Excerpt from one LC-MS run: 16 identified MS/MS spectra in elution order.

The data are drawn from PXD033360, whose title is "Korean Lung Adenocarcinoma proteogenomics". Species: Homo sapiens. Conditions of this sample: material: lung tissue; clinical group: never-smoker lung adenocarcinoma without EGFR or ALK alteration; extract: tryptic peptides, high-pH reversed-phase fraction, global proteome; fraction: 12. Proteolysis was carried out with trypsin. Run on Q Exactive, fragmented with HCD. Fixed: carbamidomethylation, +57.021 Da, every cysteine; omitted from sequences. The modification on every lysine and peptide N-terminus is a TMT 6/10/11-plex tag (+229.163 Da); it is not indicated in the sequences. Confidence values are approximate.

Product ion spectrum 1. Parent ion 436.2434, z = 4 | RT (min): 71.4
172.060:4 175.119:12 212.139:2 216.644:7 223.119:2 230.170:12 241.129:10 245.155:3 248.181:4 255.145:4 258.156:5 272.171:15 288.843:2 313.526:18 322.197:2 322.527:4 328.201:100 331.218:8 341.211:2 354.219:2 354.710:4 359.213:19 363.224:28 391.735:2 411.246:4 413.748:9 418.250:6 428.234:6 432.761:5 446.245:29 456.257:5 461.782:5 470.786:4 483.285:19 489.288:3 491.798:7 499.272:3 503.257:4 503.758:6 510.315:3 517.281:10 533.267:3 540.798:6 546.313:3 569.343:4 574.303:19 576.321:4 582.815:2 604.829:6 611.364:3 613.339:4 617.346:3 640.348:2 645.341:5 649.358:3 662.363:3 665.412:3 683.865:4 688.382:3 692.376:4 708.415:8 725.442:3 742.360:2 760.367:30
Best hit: ESAGADTRPTVRPR
Chance of being right: 99%
Labelled peaks: 175.12 [y1], 230.17 [cleaved tag], 255.15 [y2-NH3], 258.16 [int. TR], 272.17 [y2], 328.20 [y8^3+], 331.22 [a1], 354.22 [y6-H2O^2+], 354.71 [y6-NH3^2+], 359.21 [b1], 363.22 [y6^2+], 411.25 [y3-NH3], 418.25 [a2], 428.23 [b2-H2O], 432.76 [y7-NH3^2+], 446.25 [b2], 456.26 [int. TRPT], 483.29 [y8-NH3^2+], 489.29 [a3], 491.80 [y8^2+], 499.27 [b3-H2O], 510.32 [y4-NH3], 517.28 [b3], 540.80 [y9-NH3^2+], 574.30 [b4], 576.32 [y10-NH3^2+], 604.83 [y11-NH3^2+], 611.36 [y5-NH3], 613.34 [y11^2+], 617.35 [a5], 640.35 [y12-NH3^2+], 645.34 [b5], 683.87 [y13-NH3^2+], 692.38 [y13^2+], 708.42 [y6-NH3], 725.44 [y6], 742.36 [b6-H2O], 760.37 [b6]

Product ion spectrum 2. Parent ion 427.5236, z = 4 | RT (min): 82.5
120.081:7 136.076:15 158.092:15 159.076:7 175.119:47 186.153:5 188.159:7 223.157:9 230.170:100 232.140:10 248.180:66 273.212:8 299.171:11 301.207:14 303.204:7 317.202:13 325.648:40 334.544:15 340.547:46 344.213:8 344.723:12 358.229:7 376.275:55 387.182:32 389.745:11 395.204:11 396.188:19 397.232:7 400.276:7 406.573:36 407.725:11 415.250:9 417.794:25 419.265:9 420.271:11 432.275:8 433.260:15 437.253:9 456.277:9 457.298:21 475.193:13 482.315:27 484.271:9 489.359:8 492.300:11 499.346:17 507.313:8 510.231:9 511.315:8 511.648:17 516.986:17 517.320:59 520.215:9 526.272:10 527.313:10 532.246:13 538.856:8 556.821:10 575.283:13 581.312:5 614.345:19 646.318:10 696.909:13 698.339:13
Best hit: RSASLETKK
Chance of being right: 90%
Labelled peaks: 230.17 [cleaved tag], 376.28 [y1], 417.79 [y3^2+], 437.25 [b6^2+], 456.28 [b2-NH3], 482.32 [y4^2+], 527.31 [b3-NH3], 538.86 [y5^2+], 614.35 [b4-NH3]

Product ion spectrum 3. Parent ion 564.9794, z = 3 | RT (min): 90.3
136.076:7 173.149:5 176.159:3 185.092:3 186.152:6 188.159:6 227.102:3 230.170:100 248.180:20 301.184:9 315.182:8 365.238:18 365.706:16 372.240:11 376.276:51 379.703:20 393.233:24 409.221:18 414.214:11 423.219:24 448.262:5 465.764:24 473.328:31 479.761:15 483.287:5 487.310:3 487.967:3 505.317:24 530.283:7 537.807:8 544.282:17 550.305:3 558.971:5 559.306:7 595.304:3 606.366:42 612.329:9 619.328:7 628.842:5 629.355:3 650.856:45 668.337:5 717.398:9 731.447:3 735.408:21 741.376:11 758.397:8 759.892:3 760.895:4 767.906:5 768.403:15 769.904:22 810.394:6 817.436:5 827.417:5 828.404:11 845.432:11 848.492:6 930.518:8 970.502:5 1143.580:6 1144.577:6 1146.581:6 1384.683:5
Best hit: RGGEESLETEK
Chance of being right: 99%
Labelled peaks: 230.17 [cleaved tag], 315.18 [b4^2+], 376.28 [y1], 379.70 [b5^2+], 414.21 [b6-H2O^2+], 423.22 [b6^2+], 479.76 [b7^2+], 483.29 [b3-NH3], 487.31 [y2-H2O], 505.32 [y2], 544.28 [b8^2+], 558.97 [p-H2O^3+], 559.31 [p-NH3^3+], 606.37 [y3], 612.33 [b4-NH3], 629.36 [b4], 717.40 [y4-H2O], 735.41 [y4], 741.38 [b5-NH3], 758.40 [b5], 817.44 [a6], 827.42 [b6-H2O], 828.40 [b6-NH3], 845.43 [b6], 848.49 [y5]

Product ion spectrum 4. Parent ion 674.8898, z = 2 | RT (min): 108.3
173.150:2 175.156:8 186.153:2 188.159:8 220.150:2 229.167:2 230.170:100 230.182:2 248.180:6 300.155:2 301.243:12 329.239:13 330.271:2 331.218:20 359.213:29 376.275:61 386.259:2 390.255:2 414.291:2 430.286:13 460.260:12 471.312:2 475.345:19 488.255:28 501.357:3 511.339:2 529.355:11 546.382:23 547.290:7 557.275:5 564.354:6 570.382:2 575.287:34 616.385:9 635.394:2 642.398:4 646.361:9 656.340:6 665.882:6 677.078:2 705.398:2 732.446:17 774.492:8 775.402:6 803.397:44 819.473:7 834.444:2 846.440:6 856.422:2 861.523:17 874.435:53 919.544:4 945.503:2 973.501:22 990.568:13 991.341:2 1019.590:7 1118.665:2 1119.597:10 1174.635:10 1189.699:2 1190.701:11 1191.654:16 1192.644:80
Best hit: EESVEAVK
Chance of being right: 99%
Labelled peaks: 230.17 [cleaved tag], 300.16 [int. VEA], 331.22 [a1], 359.21 [b1], 376.28 [y1], 460.26 [a2], 475.35 [y2], 488.26 [b2], 529.36 [y3-NH3], 546.38 [y3], 547.29 [a3], 557.28 [b3-H2O], 575.29 [b3], 656.34 [b4-H2O], 665.88 [p-H2O^2+], 774.49 [y5], 775.40 [a5], 803.40 [b5], 846.44 [a6], 856.42 [b6-H2O], 861.52 [y6], 874.44 [b6], 945.50 [a7], 973.50 [b7], 990.57 [y7]

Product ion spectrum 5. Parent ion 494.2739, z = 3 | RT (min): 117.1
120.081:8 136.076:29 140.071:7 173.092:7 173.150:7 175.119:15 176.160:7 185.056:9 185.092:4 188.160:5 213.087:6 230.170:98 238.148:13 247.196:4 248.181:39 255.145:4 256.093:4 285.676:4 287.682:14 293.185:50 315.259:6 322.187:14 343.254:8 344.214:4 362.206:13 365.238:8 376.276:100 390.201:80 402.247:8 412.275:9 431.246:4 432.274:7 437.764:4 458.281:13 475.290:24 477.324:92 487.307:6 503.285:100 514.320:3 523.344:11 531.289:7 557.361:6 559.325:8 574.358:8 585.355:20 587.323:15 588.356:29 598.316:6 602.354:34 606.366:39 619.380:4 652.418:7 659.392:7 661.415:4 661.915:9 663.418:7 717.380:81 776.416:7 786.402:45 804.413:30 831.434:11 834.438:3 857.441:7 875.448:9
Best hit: CLVDSAETK
Chance of being right: 99%
Labelled peaks: 230.17 [cleaved tag], 362.21 [a1], 376.28 [y1], 390.20 [b1], 475.29 [a2], 477.32 [y2], 503.29 [b2], 574.36 [a3], 588.36 [y3-H2O], 602.35 [b3], 606.37 [y3], 659.39 [y4-H2O], 717.38 [b4], 776.42 [a5], 786.40 [b5-H2O], 804.41 [b5], 857.44 [b6-H2O], 875.45 [b6]

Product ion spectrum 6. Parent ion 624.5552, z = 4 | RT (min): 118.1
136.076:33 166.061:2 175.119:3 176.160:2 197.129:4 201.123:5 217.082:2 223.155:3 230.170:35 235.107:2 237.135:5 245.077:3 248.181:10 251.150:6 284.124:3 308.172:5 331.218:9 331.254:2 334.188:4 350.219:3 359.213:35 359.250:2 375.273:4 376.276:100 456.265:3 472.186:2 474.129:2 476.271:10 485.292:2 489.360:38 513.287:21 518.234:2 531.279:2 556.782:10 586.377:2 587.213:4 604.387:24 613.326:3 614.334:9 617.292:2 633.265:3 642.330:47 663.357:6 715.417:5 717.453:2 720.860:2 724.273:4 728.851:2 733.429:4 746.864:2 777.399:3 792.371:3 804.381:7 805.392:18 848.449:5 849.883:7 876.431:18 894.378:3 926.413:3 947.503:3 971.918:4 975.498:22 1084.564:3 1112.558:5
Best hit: EPGEYAVHIM[Oxidation]CDDEDIK
Chance of being right: 90%
Labelled peaks: 136.08 [imm. Y], 217.08 [int. DE-CO], 223.16 [int. HI-CO], 230.17 [cleaved tag], 235.11 [int. YA], 237.14 [int. VH], 245.08 [int. DE], 251.15 [int. HI], 284.12 [int. PGE], 308.17 [int. AVH], 331.22 [a1], 350.22 [int. VHI], 359.21 [b1], 359.25 [y1-NH3], 376.28 [y1], 456.27 [b2], 485.29 [a3], 489.36 [y2], 513.29 [b3], 556.78 [b8^2+], 586.38 [y3-H2O], 604.39 [y3], 613.33 [b9^2+], 614.33 [a4], 617.29 [int. PGEYAV], 642.33 [b4], 715.42 [y4-H2O], 733.43 [y4], 777.40 [a5], 805.39 [b5], 848.45 [y5], 876.43 [b6], 947.50 [a7], 975.50 [b7], 1084.56 [a8], 1112.56 [b8]

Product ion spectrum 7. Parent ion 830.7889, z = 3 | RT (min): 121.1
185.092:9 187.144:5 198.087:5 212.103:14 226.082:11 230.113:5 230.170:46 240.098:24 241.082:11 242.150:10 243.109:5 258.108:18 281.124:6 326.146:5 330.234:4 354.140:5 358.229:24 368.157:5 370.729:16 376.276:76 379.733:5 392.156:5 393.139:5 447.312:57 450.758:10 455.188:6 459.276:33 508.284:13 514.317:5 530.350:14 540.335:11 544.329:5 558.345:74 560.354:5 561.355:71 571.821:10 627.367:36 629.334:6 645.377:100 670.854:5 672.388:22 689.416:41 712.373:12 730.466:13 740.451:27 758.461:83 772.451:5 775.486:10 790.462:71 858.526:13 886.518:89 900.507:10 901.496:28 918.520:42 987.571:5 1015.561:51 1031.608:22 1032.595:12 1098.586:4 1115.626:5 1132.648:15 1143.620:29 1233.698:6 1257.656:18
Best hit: QTVSLQEQNTTLQTQNAK
Chance of being right: 99%
Labelled peaks: 212.10 [int. QT-H2O], 230.11 [int. QT], 230.17 [cleaved tag], 240.10 [int. QE-H2O], 242.15 [int. LQ], 243.11 [int. QN], 258.11 [int. QE], 330.23 [a1], 358.23 [b1], 376.28 [y1], 447.31 [y2], 450.76 [y6-H2O^2+], 459.28 [b2], 530.35 [a3], 540.34 [b3-H2O], 544.33 [y3-NH3], 558.35 [b3], 561.36 [y3], 627.37 [b4-H2O], 645.38 [b4], 672.39 [y4-NH3], 689.42 [y4], 730.47 [a5], 740.45 [b5-H2O], 758.46 [b5], 772.45 [y5-H2O], 790.46 [y5], 858.53 [a6], 886.52 [b6], 900.51 [y6-H2O], 901.50 [y6-NH3], 918.52 [y6], 987.57 [a7], 1015.56 [b7], 1031.61 [y7], 1115.63 [y8-NH3], 1132.65 [y8], 1143.62 [b8], 1233.70 [y9], 1257.66 [b9]

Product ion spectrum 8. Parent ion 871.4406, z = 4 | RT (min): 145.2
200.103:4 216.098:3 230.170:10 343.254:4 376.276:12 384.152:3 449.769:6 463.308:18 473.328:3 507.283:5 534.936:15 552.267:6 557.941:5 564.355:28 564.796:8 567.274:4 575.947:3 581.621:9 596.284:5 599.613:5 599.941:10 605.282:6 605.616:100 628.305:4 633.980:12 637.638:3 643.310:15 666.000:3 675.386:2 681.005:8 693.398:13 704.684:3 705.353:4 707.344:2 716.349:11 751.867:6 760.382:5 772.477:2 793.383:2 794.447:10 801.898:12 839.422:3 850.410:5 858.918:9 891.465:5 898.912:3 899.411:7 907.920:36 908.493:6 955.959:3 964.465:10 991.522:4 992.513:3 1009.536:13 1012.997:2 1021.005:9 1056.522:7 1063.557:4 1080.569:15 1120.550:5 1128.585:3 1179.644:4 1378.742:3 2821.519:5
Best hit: ILGRNDDDSSEAM[Oxidation]NDILAQVATNTETSK
Chance of being right: 99%
Labelled peaks: 230.17 [cleaved tag], 343.25 [b1], 376.28 [y1], 449.77 [b6^2+], 463.31 [y2], 507.28 [b7^2+], 564.36 [y3], 564.80 [b8^2+], 643.31 [b10-NH3^2+], 675.39 [y4-H2O], 693.40 [y4], 707.34 [b11-H2O^2+], 716.35 [b11^2+], 751.87 [b12^2+], 794.45 [y5], 891.47 [y6-NH3], 908.49 [y6], 991.52 [y7-H2O], 992.51 [y7-NH3], 1009.54 [y7], 1080.57 [y8], 1128.59 [b8], 1179.64 [y9], 1378.74 [y11]

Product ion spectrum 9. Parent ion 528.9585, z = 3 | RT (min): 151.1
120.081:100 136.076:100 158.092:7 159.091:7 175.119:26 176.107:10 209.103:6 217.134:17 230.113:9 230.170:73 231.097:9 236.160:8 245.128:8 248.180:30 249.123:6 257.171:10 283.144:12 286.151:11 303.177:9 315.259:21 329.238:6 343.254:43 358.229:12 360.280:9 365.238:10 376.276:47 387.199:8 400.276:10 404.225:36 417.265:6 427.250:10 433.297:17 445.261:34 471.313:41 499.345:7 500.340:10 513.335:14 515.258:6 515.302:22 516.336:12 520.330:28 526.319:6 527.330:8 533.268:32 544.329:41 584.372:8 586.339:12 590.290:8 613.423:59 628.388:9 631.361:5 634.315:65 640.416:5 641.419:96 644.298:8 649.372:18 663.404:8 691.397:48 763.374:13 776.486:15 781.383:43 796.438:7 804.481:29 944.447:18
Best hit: IQGLYFTETQR
Chance of being right: 99%
Labelled peaks: 120.08 [imm. F], 136.08 [imm. Y], 158.09 [y1-NH3], 175.12 [y1], 230.11 [int. TQ], 230.17 [cleaved tag], 231.10 [int. TE], 249.12 [int. FT], 286.15 [y2-NH3], 303.18 [y2], 315.26 [a1], 343.25 [b1], 387.20 [y3-NH3], 404.23 [y3], 471.31 [b2], 500.34 [a3], 515.26 [y4-H2O], 533.27 [y4], 613.42 [a4], 634.32 [y5], 641.42 [b4], 763.37 [y6-H2O], 776.49 [a5], 781.38 [y6], 804.48 [b5], 944.45 [y7]

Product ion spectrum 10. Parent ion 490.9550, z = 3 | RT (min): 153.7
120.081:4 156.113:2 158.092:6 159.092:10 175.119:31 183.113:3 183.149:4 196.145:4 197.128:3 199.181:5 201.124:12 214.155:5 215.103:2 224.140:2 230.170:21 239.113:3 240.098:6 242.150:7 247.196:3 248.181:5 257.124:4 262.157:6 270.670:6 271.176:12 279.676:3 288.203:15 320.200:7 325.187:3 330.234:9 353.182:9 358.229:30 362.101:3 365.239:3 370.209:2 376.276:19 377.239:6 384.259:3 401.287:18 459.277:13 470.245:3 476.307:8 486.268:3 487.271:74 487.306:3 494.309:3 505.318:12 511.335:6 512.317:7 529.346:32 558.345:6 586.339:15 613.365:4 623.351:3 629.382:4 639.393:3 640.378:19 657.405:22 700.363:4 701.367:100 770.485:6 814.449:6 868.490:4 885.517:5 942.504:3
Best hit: QEVDLQQLIR
Chance of being right: 99%
Labelled peaks: 158.09 [y1-NH3], 175.12 [y1], 214.16 [int. LQ-CO], 215.10 [int. VD], 230.17 [cleaved tag], 242.15 [int. LQ], 257.12 [int. QQ], 271.18 [y2-NH3], 288.20 [y2], 330.23 [a1], 358.23 [b1], 370.21 [int. LQQ], 377.24 [y6-NH3^2+], 384.26 [y3-NH3], 401.29 [y3], 459.28 [a2], 470.25 [b2-NH3], 487.27 [b2], 511.34 [y4-H2O], 512.32 [y4-NH3], 529.35 [y4], 558.35 [a3], 586.34 [b3], 640.38 [y5-NH3], 657.41 [y5], 701.37 [b4], 770.49 [y6], 814.45 [b5], 868.49 [y7-NH3], 885.52 [y7], 942.50 [b6]

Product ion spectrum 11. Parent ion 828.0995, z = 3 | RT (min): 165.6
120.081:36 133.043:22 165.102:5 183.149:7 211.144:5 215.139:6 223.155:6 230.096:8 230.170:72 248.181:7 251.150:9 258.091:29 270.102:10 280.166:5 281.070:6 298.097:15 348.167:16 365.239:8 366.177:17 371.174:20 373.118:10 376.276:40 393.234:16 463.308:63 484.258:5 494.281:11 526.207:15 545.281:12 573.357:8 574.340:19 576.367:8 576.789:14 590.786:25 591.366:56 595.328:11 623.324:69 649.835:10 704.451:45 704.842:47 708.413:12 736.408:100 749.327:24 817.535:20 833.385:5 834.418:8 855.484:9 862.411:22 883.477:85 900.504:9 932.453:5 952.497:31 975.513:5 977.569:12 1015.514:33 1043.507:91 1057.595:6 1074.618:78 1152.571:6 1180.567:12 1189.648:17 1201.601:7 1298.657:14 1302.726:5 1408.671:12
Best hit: YTELFCHLDPCLLQSK
Chance of being right: 99%
Labelled peaks: 120.08 [imm. F], 133.04 [imm. C(cam)], 223.16 [y2-H2O^2+], 230.10 [int. PC-CO], 230.17 [cleaved tag], 251.15 [int. HL], 258.09 [int. PC], 270.10 [int. CH-CO], 298.10 [int. CH], 365.24 [a1], 366.18 [int. HLD], 371.17 [int. PCL], 373.12 [int. DPC], 376.28 [y1], 393.23 [b1], 463.31 [y2], 484.26 [int. PCLL], 494.28 [b2], 526.21 [int. CHLD], 573.36 [y3-H2O], 574.34 [y3-NH3], 590.79 [b7^2+], 591.37 [y3], 595.33 [y8^2+], 623.32 [b3], 704.45 [y4], 704.84 [b9^2+], 708.41 [a4], 736.41 [b4], 817.54 [y5], 833.39 [b11^2+], 855.48 [a5], 883.48 [b5], 977.57 [y6], 1015.51 [a6], 1043.51 [b6], 1057.60 [y7-NH3], 1074.62 [y7], 1152.57 [a7], 1180.57 [b7], 1189.65 [y8], 1302.73 [y9], 1408.67 [b9]

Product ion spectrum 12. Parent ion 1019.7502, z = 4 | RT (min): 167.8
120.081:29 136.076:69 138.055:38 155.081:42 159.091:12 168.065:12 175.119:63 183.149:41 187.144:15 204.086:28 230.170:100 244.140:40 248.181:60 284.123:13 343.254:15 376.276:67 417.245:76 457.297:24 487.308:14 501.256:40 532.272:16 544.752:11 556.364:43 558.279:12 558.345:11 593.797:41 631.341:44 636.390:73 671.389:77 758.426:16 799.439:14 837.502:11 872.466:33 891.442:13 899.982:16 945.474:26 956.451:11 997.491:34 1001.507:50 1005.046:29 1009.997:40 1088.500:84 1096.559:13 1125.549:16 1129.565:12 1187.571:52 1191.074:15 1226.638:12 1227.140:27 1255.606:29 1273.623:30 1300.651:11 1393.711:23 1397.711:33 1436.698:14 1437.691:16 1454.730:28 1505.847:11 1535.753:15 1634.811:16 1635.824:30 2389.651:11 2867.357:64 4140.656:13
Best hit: LNVDSNEQGSYVVAM[Oxidation]ETFTNLGPIVDM[Oxidation]CVVDLER
Chance of being right: 90%
Labelled peaks: 120.08 [imm. F], 136.08 [imm. Y], 175.12 [y1], 230.17 [cleaved tag], 343.25 [b1], 417.25 [y3], 457.30 [b2], 532.27 [y4], 556.36 [b3], 631.34 [y5], 671.39 [b4], 758.43 [b5], 872.47 [b6], 997.49 [y17^2+], 1001.51 [b7], 1088.50 [y9-CH4SO], 1129.57 [b8], 1187.57 [y10-CH4SO], 1255.61 [b10-H2O], 1273.62 [b10], 1300.65 [y11-CH4SO], 1397.71 [y12-CH4SO], 1436.70 [b11], 1437.69 [b11 isotope], 1454.73 [y13-CH4SO], 1535.75 [b12], 1634.81 [b13], 1635.82 [b13 isotope]

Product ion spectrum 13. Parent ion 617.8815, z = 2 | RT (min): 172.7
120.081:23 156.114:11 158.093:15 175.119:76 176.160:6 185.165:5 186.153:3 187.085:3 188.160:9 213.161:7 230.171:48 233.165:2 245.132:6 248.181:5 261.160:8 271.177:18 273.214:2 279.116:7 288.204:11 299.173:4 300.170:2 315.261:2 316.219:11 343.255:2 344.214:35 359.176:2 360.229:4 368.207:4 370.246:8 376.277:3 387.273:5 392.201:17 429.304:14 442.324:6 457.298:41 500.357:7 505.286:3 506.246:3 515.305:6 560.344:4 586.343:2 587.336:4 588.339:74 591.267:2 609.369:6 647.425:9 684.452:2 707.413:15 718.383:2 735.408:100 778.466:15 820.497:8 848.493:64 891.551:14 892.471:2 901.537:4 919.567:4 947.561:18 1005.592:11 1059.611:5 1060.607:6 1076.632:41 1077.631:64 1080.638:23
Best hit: NLMFLVLR
Chance of being right: 99%
Labelled peaks: 120.08 [imm. F], 158.09 [y1-NH3], 175.12 [y1], 185.17 [int. LV-CO], 213.16 [int. LV], 230.17 [cleaved tag], 233.17 [int. FL-CO], 245.13 [int. LM], 261.16 [int. FL], 271.18 [y2-NH3], 279.12 [int. MF], 288.20 [y2], 316.22 [a1], 344.21 [b1], 360.23 [int. FLV], 370.25 [y3-NH3], 387.27 [y3], 392.20 [int. LMF], 429.30 [a2], 457.30 [b2], 500.36 [y4], 505.29 [int. LMFL], 560.34 [a3], 588.34 [b3], 609.37 [p-NH3^2+], 647.43 [y5], 707.41 [a4], 718.38 [b4-NH3], 735.41 [b4], 778.47 [y6], 820.50 [a5], 848.49 [b5], 891.55 [y7], 919.57 [a6], 947.56 [b6]

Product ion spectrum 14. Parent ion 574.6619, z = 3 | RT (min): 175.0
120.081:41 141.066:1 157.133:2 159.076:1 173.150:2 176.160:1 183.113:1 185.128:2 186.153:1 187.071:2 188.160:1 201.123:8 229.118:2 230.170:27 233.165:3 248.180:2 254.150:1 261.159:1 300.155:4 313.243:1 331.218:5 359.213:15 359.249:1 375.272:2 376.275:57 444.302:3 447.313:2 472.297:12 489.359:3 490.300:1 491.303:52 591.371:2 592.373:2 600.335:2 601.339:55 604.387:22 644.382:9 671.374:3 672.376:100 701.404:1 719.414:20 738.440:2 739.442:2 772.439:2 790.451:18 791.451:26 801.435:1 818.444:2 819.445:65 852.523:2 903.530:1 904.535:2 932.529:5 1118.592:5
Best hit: ELEAFIADLDK
Chance of being right: 99%
Labelled peaks: 120.08 [imm. F], 157.13 [int. IA-CO], 159.08 [int. AD-CO], 185.13 [int. IA], 187.07 [int. AD], 201.12 [int. DL-CO], 229.12 [int. DL], 230.17 [cleaved tag], 233.17 [int. FI-CO], 261.16 [int. FI], 300.16 [int. IAD], 331.22 [a1], 359.21 [b1], 359.25 [y1-NH3], 376.28 [y1], 444.30 [a2], 472.30 [b2], 491.30 [y2], 601.34 [b3], 604.39 [y3], 644.38 [a4], 672.38 [b4], 701.40 [y4-H2O], 719.41 [y4], 772.44 [y5-H2O], 790.45 [y5], 791.45 [a5], 801.44 [b5-H2O], 819.45 [b5], 903.53 [y6], 904.54 [a6], 932.53 [b6], 1118.59 [b8]

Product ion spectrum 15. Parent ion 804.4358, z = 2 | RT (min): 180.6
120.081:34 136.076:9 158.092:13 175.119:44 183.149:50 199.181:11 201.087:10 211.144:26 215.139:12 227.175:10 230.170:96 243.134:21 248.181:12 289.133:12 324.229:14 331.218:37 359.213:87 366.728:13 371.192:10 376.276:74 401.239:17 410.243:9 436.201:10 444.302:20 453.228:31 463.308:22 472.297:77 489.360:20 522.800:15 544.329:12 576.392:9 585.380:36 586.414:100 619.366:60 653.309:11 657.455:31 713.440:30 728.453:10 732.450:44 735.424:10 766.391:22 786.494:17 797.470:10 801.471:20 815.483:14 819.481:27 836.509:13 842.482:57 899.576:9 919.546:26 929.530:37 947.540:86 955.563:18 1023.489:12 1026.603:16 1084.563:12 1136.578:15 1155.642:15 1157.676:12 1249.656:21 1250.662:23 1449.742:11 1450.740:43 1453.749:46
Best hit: ELLQELAEFMR
Chance of being right: 99%
Labelled peaks: 120.08 [imm. F], 158.09 [y1-NH3], 175.12 [y1], 230.17 [cleaved tag], 289.13 [y2-NH3], 331.22 [a1], 359.21 [b1], 371.19 [int. LQE], 436.20 [y3-NH3], 444.30 [a2], 453.23 [y3], 472.30 [b2], 585.38 [b3], 653.31 [y5], 713.44 [b4], 766.39 [y6], 842.48 [b5], 955.56 [b6], 1023.49 [y8], 1026.60 [b7], 1136.58 [y9], 1155.64 [b8], 1249.66 [y10], 1250.66 [y10 isotope]

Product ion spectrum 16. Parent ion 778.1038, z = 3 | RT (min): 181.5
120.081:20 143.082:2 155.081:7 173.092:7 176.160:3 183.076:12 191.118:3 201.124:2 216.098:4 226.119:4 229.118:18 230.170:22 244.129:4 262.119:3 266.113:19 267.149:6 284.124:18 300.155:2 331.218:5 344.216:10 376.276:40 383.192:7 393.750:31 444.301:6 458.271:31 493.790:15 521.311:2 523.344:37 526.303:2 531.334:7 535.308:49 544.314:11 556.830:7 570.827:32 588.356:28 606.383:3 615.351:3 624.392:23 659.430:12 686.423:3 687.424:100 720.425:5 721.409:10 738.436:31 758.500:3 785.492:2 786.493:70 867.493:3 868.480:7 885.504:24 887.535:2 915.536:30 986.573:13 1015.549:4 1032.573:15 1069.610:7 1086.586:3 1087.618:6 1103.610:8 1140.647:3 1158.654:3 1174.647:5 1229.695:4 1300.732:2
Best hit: TLSGVVEATAAAFFNTFK
Chance of being right: 99%
Labelled peaks: 120.08 [imm. F], 143.08 [int. AA], 155.08 [int. AT-H2O], 173.09 [int. AT], 201.12 [int. LS], 216.10 [int. NT], 226.12 [int. SGV-H2O], 229.12 [int. VE], 230.17 [cleaved tag], 244.13 [int. SGV], 262.12 [int. FN], 300.16 [int. VEA], 331.22 [b1], 376.28 [y1], 444.30 [b2], 523.34 [y2], 531.33 [b3], 588.36 [b4], 606.38 [y3-H2O], 624.39 [y3], 659.43 [a5], 687.42 [b5], 720.43 [y4-H2O], 721.41 [y4-NH3], 738.44 [y4], 758.50 [a6], 786.49 [b6], 867.49 [y5-H2O], 868.48 [y5-NH3], 885.50 [y5], 887.54 [a7], 915.54 [b7], 986.57 [b8], 1015.55 [y6-NH3], 1032.57 [y6], 1069.61 [b9-H2O], 1086.59 [y7-NH3], 1087.62 [b9], 1103.61 [y7], 1140.65 [b10-H2O], 1158.65 [b10], 1174.65 [y8], 1229.70 [b11], 1300.73 [b12]